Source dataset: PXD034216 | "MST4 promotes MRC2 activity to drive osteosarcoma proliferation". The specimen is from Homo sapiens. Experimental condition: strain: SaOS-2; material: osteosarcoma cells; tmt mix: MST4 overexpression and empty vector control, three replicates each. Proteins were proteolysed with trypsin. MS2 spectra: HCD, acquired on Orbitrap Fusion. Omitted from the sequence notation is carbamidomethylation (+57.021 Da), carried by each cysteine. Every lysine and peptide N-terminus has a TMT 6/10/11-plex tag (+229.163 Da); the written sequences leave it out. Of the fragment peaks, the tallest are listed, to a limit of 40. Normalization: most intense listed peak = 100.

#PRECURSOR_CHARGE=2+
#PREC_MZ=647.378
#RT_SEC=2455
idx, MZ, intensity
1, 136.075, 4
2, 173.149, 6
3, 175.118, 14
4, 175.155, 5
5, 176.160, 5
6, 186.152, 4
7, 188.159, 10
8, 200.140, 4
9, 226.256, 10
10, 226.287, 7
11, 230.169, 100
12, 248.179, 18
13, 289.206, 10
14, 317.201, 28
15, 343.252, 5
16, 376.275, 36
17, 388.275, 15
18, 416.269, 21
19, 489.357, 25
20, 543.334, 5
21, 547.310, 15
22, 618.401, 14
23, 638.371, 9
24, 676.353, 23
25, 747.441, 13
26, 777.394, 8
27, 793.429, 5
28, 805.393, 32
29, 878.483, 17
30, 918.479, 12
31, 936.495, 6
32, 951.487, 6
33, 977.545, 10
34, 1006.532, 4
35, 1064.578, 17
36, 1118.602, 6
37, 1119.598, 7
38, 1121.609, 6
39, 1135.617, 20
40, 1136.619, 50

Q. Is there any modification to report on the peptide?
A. No, there is none to report.

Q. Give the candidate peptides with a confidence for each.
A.
- SVMEELK	firm, 99%

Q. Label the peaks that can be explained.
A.
intact tag: 230.169
a1: 289.206
b1: 317.201
y1: 376.275
a2: 388.275
b2: 416.269
y2: 489.357
b3: 547.310
y3: 618.401
parent-18^2: 638.371
b4: 676.353
y4: 747.441
a5: 777.394
b5: 805.393
y5: 878.483
b6: 918.479
y6: 977.545

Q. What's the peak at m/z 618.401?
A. At m/z 618.401 the ion is y3, which denotes the last 3 residues (ELK), charge 1+.

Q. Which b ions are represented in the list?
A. b1, b2, b3, b4, b5 and b6.